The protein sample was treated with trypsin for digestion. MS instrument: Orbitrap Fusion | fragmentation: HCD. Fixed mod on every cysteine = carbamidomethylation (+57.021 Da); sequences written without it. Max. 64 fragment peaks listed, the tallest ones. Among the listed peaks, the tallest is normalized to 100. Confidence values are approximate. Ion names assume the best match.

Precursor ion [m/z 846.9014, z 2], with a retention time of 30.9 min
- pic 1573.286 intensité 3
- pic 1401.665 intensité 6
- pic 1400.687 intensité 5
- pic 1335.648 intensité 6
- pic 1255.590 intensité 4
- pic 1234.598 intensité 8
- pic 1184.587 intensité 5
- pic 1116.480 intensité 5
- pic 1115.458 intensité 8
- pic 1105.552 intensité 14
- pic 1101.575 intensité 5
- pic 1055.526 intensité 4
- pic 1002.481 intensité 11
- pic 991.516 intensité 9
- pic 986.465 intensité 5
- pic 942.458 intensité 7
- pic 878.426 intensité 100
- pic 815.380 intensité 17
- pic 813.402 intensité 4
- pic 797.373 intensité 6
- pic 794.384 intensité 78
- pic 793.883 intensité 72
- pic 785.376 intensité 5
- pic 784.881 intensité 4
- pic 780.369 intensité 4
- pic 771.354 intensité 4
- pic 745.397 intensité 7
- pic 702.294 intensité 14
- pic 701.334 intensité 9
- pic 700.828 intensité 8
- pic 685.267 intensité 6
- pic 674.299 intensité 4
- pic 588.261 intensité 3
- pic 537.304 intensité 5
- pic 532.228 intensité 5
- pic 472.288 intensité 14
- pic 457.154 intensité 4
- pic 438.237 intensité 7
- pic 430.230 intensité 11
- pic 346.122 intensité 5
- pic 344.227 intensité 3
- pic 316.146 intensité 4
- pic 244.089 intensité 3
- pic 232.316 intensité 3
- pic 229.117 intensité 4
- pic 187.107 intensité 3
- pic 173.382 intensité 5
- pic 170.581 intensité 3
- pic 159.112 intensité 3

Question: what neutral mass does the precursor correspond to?
That works out to 1691.788 Da: (m/z − 1.00728) × 2.

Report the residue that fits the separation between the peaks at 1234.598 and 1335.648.
The gap comes to 101.050. The residue that fits is threonine (T), residue mass 101.048.

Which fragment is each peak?
m/z 229.117: b2
m/z 438.237: y3
m/z 537.304: y4
m/z 588.261: b5
m/z 674.299: a6
m/z 685.267: b6-NH3
m/z 702.294: b6
m/z 797.373: b7-H2O
m/z 815.380: b7
m/z 878.426: y7
m/z 991.516: y8
m/z 1105.552: y9
m/z 1234.598: y10
m/z 1255.590: b11
m/z 1335.648: y11

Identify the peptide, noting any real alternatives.
IDETENIPEDVYQK - near certain, 99%

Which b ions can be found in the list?
b2, b5, b6, b7 and b11.